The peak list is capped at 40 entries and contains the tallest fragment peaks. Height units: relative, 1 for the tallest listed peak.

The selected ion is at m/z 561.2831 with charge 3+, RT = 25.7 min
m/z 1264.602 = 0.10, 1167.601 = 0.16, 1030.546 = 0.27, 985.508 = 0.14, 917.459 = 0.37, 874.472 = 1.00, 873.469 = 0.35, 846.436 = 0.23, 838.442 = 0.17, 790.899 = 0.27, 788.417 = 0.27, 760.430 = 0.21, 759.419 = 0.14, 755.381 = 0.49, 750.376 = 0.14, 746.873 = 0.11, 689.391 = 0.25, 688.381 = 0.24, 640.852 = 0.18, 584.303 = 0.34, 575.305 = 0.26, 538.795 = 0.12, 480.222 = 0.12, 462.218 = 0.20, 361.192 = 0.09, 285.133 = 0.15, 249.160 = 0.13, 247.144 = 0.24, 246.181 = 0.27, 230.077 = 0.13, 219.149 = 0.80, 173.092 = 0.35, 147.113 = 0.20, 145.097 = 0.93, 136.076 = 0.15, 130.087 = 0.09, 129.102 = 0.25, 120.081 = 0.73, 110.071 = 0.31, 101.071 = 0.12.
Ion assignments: {"y1+": 147.113, "y2+": 246.181, "y7+": 788.417, "y8+": 917.459, "y9+": 1030.546, "y10+": 1167.601, "y10++": 584.303, "y11++": 640.852, "y13++": 755.381, "y14++": 790.899, "b2+": 173.092, "y1-H2O+": 129.102, "y1-NH3+": 130.087, "y13-NH3++": 746.873, "a2+": 145.097, "ND internal": 230.077, "NDIH internal": 480.222, "imm. Q": 101.071, "imm. H": 110.071}
What it could be:
1. TANDIHIEGLEQDVK, high
Mods: none
Theoretical neutral mass: 1680.8319 Da
Explained intensity: 47%
Cleavages seen: 9 of 14
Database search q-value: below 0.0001
Source protein: histidine kinase (Celly_0590, F0RAN2)
Position in protein: 279-293
Protein's organism: Cellulophaga lytica

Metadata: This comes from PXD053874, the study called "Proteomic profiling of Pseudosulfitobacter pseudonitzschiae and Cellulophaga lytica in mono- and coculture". Species in the dataset: Cellulophaga lytica and Pseudosulfitobacter pseudonitzschiae. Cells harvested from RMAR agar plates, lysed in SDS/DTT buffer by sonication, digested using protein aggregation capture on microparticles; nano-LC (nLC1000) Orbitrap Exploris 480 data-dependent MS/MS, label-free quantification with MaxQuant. For digestion, trypsin was used. The spectra come from Orbitrap Exploris 480, and fragmentation was by HCD.